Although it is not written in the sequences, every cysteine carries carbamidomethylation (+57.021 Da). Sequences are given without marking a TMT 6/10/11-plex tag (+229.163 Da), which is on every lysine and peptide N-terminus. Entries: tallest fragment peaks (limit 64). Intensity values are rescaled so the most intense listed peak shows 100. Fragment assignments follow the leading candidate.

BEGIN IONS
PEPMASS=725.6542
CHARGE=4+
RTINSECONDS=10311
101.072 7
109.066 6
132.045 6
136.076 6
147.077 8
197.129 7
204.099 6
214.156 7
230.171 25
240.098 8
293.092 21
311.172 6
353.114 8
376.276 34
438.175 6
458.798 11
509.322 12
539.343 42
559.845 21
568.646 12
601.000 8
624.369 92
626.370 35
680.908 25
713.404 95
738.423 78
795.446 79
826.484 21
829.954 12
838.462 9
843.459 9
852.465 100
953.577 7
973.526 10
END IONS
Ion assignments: 376.276 -> y_1 | 539.343 -> y_2 | 626.370 -> y_3 | 713.404 -> y_4 | 826.484 -> y_5 | 458.798 -> b_4(2+) | 509.322 -> b_5(2+) | 559.845 -> b_6(2+) | 624.369 -> b_7(2+) | 680.908 -> b_8(2+) | 738.423 -> b_9(2+) | 795.446 -> b_10(2+) | 852.465 -> b_11(2+) | 973.526 -> b_13(2+) | 843.459 -> b_11-H2O(2+) | 101.072 -> imm. Q | 136.076 -> imm. Y | 230.171 -> tag ion
Possible sequences:
- SKELTTEIDNNIEQISSYK - 99%
Monoisotopic mass: 2898.5795 Da | Precursor mass error: +2.8 ppm | Share of listed intensity explained: 84% | Cleavages seen: 14 of 18 | From protein: Keratin, type I cytoskeletal 10 (KRT10, P13645) | Species: Homo sapiens | Observed mass: 2898.588 Da

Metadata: The sample was taken from Mus musculus. Sample details: material: pancreatic islets; extract: acyl-RAC palmitoylated protein enrichment. The protein sample was treated with trypsin for digestion. The data come from Q Exactive HF.